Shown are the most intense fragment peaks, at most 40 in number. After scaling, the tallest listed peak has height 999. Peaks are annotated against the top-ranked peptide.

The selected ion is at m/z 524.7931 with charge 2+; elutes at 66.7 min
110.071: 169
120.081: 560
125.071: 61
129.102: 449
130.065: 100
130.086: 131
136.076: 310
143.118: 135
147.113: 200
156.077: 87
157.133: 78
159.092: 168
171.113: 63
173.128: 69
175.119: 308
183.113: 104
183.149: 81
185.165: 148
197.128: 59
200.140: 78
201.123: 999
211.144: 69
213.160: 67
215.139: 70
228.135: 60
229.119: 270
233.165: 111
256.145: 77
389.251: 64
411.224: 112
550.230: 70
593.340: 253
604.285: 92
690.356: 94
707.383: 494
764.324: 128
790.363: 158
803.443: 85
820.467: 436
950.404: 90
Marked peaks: 120.081 (immonium F) | 175.119 (y1) | 197.128 (int. TL-H2O) | 200.140 (int. LN-CO) | 201.123 (a2) | 215.139 (int. TL) | 228.135 (int. LN) | 229.119 (b2) | 389.251 (y3) | 593.340 (y5) | 690.356 (y6-NH3) | 707.383 (y6) | 803.443 (y7-NH3) | 820.467 (y7)
Sequence: DILNGFTLR
Reliability: almost certain, 99%
Modified residues: none; Chemical formula: C47H77N13O14; Precursor error: +0.3 ppm; Bond coverage: 5 of 8; Neutral mass: 1047.572 Da; Residues the ladder does not order: D1-I2, G5-F6, T7-L8

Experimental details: The proteins had been digested by trypsin. The mass spectrometer used was Orbitrap Exploris 480, with HCD as the fragmentation method.